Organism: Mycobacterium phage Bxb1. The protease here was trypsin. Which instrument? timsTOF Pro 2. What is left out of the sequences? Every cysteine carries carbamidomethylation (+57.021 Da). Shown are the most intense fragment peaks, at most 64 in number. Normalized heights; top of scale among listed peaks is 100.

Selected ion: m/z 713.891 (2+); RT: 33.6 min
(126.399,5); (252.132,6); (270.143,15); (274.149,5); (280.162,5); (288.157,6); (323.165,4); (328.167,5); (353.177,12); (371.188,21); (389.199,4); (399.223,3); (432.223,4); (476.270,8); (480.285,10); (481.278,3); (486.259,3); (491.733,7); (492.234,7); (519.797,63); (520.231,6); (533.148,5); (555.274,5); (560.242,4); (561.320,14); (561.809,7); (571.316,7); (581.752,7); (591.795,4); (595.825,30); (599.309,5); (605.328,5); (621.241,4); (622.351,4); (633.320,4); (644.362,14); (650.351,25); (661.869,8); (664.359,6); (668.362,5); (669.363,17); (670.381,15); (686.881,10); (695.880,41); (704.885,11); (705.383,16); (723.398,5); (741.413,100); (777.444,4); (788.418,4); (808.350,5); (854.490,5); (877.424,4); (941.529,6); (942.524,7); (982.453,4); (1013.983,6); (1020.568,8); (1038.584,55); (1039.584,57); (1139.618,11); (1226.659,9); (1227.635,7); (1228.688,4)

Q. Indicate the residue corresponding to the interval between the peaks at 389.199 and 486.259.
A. The peaks are 97.060 apart, matching proline (P) with residue mass 97.053.

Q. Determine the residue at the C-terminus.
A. Lysine, K.

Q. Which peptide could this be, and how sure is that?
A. SLSTPSLPPATLDK
Assignment confidence: 99%
Runners-up: none found

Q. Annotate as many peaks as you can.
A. 270.143 is b3-H2O; 288.157 is b3; 371.188 is b4-H2O; 389.199 is b4; 399.223 is internal-LSTP; 476.270 is y4; 486.259 is b5; 519.797 is y10(2+); 555.274 is b6-H2O; 561.320 is y11-H2O(2+); 561.809 is y11-NH3(2+); 605.328 is y12-NH3(2+); 644.362 is y6; 661.869 is y13-NH3(2+); 668.362 is b7-H2O; 670.381 is y13(2+); 704.885 is prec-H2O(2+); 705.383 is prec-NH3(2+); 723.398 is y7-H2O; 741.413 is y7; 854.490 is y8; 941.529 is y9; 1020.568 is y10-H2O; 1038.584 is y10; 1039.584 is y10 13C; 1139.618 is y11; 1226.659 is y12

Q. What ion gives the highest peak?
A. The peak at m/z 741.413 is assigned to y7, which represents the last 7 residues (PPATLDK), charge 1+.

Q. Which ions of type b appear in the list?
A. b3, b4 and b5.